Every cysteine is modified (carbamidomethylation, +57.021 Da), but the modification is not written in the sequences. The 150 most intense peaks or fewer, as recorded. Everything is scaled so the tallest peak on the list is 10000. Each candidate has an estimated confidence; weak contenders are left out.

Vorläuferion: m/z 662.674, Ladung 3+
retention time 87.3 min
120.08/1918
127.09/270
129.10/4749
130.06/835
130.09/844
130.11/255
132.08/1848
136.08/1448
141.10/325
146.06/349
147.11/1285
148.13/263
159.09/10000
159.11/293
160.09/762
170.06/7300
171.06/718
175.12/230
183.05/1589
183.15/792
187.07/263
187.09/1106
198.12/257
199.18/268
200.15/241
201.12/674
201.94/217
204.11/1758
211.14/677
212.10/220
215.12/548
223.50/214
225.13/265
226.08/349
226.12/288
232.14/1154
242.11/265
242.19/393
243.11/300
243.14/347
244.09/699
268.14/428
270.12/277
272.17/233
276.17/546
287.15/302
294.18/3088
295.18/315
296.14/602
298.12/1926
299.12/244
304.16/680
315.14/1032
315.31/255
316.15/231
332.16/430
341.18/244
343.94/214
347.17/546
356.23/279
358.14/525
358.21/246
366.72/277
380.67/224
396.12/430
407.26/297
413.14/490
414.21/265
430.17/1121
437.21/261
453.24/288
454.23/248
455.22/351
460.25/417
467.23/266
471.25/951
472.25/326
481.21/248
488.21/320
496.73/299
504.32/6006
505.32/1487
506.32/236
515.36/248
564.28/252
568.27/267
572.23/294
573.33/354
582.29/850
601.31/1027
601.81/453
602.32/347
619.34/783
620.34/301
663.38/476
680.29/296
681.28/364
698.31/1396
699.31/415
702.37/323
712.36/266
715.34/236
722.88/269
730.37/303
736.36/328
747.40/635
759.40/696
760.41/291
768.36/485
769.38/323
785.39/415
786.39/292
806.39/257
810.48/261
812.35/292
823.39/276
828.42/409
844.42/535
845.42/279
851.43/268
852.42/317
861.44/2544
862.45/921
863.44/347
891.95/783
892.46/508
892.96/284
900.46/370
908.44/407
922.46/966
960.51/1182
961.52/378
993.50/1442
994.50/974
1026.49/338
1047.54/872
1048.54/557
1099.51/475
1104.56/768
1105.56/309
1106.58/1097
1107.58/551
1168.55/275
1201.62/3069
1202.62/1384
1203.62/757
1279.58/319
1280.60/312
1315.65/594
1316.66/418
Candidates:
- WQDIKNPGSVNQDPIFK | confident, 99%
Mods: none
Elemental formula: C90H136N24O27
Theoretical neutral mass: 1985.0007 Da
Matched intensity: 60%
Backbone bonds with an ion: 15 of 16
Observed mass: 1985.000 Da
Fragment assignments:
120.08: immonium F
129.10: y1-H2O+
130.09: y1-NH3+
130.11: y1-H2O+ 13C
147.11: y1+
159.09: immonium W
160.09: immonium W 13C
183.15: int(PI-CO)
211.14: int(PI)
212.10: int(NP)
242.11: int(PGS)
242.19: int(IK)
243.11: int(NQ)
243.14: int(KN)
244.09: int(QD)
276.17: y2-H2O+
287.15: a2+
294.18: y2+
295.18: y2+ 13C
298.12: b2-NH3+
299.12: b2-NH3+ 13C
315.14: b2+
316.15: b2+ 13C
341.18: int(PGSV)
356.23: int(IKN)
358.14: int(NQD)
358.21: int(PIF)
407.26: y3+
413.14: b3-NH3+
430.17: b3+
454.23: int(QDPI)
455.22: int(PGSVN)
471.25: int(DIKN)
472.25: int(DIKN) 13C
504.32: y4+
505.32: y4+ 13C
506.32: y4+ 13C2
601.31: y11++
601.81: y11++ 13C
602.32: y11++ 13C2
619.34: y5+
620.34: y5+ 13C
730.37: y6-NH3+
747.40: y6+
768.36: b6-NH3+
785.39: b6+
844.42: y7-NH3+
845.42: y7-NH3+ 13C
861.44: y7+
862.45: y7+ 13C
863.44: y7+ 13C2
891.95: y16-NH3++
892.46: y16-NH3++ 13C
892.96: y16-NH3++ 13C2
900.46: y16++
960.51: y8+
961.52: y8+ 13C
993.50: precursor++
1026.49: b9+
1047.54: y9+
1048.54: y9+ 13C
1104.56: y10+
1105.56: y10+ 13C
1201.62: y11+
1202.62: y11+ 13C
1203.62: y11+ 13C2
1315.65: y12+
1316.66: y12+ 13C

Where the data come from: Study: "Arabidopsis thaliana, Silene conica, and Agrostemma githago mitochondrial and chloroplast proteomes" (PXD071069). Experimental condition: organism: Arabidopsis thaliana; strain: Col-0; material: purified chloroplasts from rosette leaves; time: about 9 weeks after sowing; medium: potting mix, short day (10 h light); extract: PreOmics iST lysis, S-trap tryptic digest. Digestion protease: trypsin. Recorded with HCD fragmentation (instrument: Q Exactive HF).